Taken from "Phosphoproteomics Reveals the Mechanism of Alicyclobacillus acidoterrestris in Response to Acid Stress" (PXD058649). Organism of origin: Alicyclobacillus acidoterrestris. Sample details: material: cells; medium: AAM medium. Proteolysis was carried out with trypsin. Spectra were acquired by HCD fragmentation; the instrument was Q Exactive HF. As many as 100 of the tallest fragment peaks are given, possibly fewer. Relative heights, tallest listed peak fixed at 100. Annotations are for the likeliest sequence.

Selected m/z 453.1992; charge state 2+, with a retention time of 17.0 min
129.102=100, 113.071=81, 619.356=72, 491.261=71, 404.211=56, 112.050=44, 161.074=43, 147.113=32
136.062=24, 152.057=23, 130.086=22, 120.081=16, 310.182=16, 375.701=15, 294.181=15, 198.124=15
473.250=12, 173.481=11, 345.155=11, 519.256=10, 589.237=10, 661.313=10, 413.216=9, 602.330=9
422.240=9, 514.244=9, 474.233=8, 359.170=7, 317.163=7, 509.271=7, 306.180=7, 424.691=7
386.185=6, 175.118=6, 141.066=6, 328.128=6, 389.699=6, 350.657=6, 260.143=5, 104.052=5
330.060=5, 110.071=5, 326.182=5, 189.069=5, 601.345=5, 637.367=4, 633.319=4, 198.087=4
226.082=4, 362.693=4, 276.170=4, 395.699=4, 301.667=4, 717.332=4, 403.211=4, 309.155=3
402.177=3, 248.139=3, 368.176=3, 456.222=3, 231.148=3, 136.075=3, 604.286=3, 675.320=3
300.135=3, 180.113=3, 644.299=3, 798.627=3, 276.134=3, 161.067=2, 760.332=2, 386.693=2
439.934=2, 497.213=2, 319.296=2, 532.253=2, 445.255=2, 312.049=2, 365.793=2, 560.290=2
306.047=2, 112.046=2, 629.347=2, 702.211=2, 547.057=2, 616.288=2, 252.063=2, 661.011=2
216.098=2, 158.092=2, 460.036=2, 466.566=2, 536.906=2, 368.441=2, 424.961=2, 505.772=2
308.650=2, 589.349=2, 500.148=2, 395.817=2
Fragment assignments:
m/z 147.113: y(1)
m/z 294.181: y(2)
m/z 422.240: y(3)
m/z 589.237: y(4)
m/z 717.332: y(5)
m/z 359.170: y(5)(2+)
m/z 424.691: y(6)(2+)
m/z 189.069: b(2)
m/z 317.163: b(3)
m/z 129.102: y(1)-H2O
m/z 130.086: y(1)-NH3
m/z 276.170: y(2)-H2O
m/z 491.261: y(4)-H3PO4
m/z 619.356: y(5)-H3PO4
m/z 310.182: y(5)-H3PO4(2+)
m/z 350.657: y(5)-NH3(2+)
m/z 375.701: y(6)-H3PO4(2+)
m/z 300.135: b(3)-NH3
m/z 386.185: b(4)-H3PO4
m/z 514.244: b(5)-H3PO4
m/z 661.313: b(6)-H3PO4
m/z 161.074: a(2)
m/z 404.211: precursor-H3PO4(2+)
m/z 248.139: QF-CO internal
m/z 260.143: MK internal
m/z 276.134: QF internal
m/z 104.052: Imm-M
m/z 120.081: Imm-F
Leading candidate: GMKS[+79.9663]QFK 0.99
Mods: phosphorylation on S4; Monoisotopic mass: 904.3878 Da; Error: -4.4 ppm; Backbone bonds with an ion: 6 of 6; Protein match: Histidine--tRNA ligase (hisS, T0BKE8); Protein positions: 363-369